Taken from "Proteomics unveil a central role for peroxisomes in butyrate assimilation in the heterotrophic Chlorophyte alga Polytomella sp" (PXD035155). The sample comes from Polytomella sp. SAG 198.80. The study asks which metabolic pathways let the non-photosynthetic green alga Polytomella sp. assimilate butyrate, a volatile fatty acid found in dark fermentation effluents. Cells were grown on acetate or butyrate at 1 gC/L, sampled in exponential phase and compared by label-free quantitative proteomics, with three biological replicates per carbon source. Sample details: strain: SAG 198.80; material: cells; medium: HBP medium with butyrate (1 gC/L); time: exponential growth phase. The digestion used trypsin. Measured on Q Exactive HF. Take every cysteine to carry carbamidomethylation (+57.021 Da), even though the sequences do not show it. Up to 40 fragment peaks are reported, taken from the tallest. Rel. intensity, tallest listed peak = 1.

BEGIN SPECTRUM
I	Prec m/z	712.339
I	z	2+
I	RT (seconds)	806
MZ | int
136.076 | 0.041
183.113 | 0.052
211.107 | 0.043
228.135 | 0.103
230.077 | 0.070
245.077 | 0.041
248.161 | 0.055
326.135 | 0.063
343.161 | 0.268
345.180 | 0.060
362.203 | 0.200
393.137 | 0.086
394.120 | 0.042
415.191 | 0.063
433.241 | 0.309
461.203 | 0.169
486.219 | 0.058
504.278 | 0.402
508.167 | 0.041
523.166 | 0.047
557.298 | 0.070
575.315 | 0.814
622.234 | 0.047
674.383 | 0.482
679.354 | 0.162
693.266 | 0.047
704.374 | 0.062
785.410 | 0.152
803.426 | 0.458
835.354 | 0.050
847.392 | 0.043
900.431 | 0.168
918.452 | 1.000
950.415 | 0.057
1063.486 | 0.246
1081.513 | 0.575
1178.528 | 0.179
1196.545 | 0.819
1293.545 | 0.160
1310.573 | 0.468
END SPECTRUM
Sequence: INDYDEVAAANTK
Match probability: 99%
Elemental formula: C60H94N16O24; Share of listed intensity explained: 75%; Bonds covered: 10 of 12; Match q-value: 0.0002; Source protein: Glutamate synthase (PPAR00522_LOCUS19646, A0A7S0VFS1); Location: 55-67; Precursor neutral mass: 1422.663 Da
Peaks accounted for: [(136.076, "Y immonium"), (211.107, "b2-NH3+"), (228.135, "b2+"), (230.077, "int ND"), (245.077, "int DE"), (248.161, "y2+"), (326.135, "b3-NH3+"), (343.161, "b3+"), (345.180, "y3-NH3+"), (362.203, "y3+"), (433.241, "y4+"), (504.278, "y5+"), (508.167, "int NDYD"), (523.166, "int DYDE"), (575.315, "y6+"), (674.383, "y7+"), (785.410, "y8-H2O+"), (803.426, "y8+"), (918.452, "y9+"), (1081.513, "y10+"), (1178.528, "y11-H2O+"), (1196.545, "y11+")]